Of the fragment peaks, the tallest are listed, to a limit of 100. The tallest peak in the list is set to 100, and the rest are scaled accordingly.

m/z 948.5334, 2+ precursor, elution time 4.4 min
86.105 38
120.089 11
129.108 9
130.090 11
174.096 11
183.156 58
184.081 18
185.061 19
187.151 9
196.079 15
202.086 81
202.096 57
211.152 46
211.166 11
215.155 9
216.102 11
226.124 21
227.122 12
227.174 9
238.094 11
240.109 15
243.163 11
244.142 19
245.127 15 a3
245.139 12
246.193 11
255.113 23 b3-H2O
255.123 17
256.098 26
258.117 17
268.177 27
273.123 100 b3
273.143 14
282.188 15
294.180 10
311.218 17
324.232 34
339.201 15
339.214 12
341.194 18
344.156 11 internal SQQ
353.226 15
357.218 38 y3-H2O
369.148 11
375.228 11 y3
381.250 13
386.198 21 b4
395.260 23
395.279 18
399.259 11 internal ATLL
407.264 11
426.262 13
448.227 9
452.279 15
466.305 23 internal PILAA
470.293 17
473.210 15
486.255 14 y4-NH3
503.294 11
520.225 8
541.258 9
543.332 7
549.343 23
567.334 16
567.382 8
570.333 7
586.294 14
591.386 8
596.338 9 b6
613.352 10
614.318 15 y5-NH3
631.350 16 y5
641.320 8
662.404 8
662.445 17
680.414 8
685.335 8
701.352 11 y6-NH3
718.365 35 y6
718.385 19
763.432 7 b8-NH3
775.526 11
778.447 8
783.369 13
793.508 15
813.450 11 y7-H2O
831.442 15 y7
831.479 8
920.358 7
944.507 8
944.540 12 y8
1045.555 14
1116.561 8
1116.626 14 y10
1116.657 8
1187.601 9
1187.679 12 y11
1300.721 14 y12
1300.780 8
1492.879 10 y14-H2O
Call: NSALPILAATLLSQQEVK (confidence 99%)
Modifications: none; Formula: C84H146N22O27; Theoretical neutral mass: 1895.0728 Da; Precursor error: -10.8 ppm; Explained intensity: 27%; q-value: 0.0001; Observed mass: 1895.052 Da; Order not fixed by the main ion series: N1-A3, P5-I6, A9-T10, E16-K18

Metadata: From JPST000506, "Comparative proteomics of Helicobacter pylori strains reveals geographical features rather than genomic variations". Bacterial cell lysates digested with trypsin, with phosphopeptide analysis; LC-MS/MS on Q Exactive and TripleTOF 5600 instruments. The sample: organism: Helicobacter pylori. The proteins underwent trypsin digestion.